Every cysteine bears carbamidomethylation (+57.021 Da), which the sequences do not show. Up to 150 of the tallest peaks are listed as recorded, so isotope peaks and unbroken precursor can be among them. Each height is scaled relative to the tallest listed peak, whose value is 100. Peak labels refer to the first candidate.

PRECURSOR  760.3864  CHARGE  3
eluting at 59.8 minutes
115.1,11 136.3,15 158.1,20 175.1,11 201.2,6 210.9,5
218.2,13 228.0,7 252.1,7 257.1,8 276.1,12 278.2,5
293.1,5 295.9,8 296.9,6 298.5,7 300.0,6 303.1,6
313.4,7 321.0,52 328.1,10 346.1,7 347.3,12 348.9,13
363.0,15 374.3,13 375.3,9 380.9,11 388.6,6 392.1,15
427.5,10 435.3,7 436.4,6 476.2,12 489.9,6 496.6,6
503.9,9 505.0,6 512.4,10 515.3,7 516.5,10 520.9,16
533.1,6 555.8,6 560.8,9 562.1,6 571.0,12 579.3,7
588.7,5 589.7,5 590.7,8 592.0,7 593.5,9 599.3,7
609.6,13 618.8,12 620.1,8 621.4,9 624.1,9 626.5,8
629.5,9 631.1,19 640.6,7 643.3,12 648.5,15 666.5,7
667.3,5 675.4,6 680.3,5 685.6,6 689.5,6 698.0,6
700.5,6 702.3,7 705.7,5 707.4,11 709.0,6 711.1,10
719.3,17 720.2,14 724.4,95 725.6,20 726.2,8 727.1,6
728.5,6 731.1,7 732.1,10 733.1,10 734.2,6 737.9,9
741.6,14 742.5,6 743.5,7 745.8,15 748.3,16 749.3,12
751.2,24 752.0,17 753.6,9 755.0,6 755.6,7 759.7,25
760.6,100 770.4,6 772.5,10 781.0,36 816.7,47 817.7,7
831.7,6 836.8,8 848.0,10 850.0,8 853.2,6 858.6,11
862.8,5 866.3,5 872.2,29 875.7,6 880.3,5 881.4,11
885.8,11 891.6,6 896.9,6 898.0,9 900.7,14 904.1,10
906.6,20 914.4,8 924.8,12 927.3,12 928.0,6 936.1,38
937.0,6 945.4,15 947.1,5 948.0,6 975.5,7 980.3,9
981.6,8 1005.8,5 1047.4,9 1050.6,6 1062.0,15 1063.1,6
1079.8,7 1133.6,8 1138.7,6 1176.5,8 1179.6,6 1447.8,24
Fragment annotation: 175.1 is y1+, 374.3 is y3+, 1138.7 is y9+, 1447.8 is y12+, 724.4 is y12++, 781.0 is y13++, 816.7 is y14++, 1062.0 is y18++, 158.1 is b1+, 321.0 is b2+, 392.1 is b3+, 648.5 is b5+, 719.3 is b6+, 293.1 is a2+, 626.5 is y10++ or b11-H2O++, 980.3 is y17++ or b17-H2O++, 136.3 is immonium Y
Candidates, best first:
#1 [Carbamyl]-NYAQQALPVLQQHYAHAQR - 85%
Elemental formula: C100H151N33O29
Theoretical neutral mass: 2278.1355 Da
Mass error: +0.8 ppm
From protein: DUF305 domain-containing protein (BK022_10350, A0A1S1P4X6)
Residues: 213-231
Organism: Methylorubrum extorquens
Order taken from the database: P8-L10, Q11-H16, A17-Q18

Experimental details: Source species: Methylorubrum extorquens PA1. Conditions of this sample: strain: PA1; material: bacterial cells; setting: in planta (Arabidopsis thaliana phyllosphere). Peptides were produced with trypsin as the protease. The fragmentation method was HCD, and the measurements were made on Orbitrap Fusion. MS2 resolution: low (0.5 m/z tolerance).